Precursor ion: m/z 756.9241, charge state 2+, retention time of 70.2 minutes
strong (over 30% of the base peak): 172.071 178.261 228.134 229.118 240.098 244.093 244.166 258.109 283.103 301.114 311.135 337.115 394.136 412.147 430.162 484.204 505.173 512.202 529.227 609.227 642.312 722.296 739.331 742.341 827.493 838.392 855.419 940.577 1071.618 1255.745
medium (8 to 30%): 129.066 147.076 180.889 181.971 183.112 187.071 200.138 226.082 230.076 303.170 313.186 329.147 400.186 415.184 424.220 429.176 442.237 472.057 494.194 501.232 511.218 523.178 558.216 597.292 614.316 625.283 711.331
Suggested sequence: EQALMIQTLGLAPK
P(correct): 0.90
Modifications: none
Elemental formula: C67H117N17O20S
Calculated mass: 1511.8382 Da
Bond coverage: 6 of 13
Observed mass: 1511.834 Da
Assigned peaks: 244.166: y2; 827.493: y8; 940.577: y9; 1071.618: y10; 1255.745: y12; 258.109: b2; 329.147: b3; 442.237: b4; 240.098: b2-H2O; 311.135: b3-H2O; 424.220: b4-H2O; 313.186: QAL internal

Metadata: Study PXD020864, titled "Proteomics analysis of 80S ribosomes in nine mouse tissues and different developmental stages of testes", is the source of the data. Sample source (organism): Mus musculus. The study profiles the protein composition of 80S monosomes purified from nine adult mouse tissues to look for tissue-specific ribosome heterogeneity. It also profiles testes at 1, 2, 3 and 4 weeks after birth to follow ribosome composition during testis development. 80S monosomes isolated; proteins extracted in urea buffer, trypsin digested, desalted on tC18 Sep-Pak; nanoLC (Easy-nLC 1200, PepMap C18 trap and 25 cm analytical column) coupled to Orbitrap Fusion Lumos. Conditions of this sample: material: testis; time: adult; extract: 80S ribosome (monosome) proteins. Proteins were proteolysed with trypsin. These are HCD spectra acquired on Orbitrap Fusion Lumos.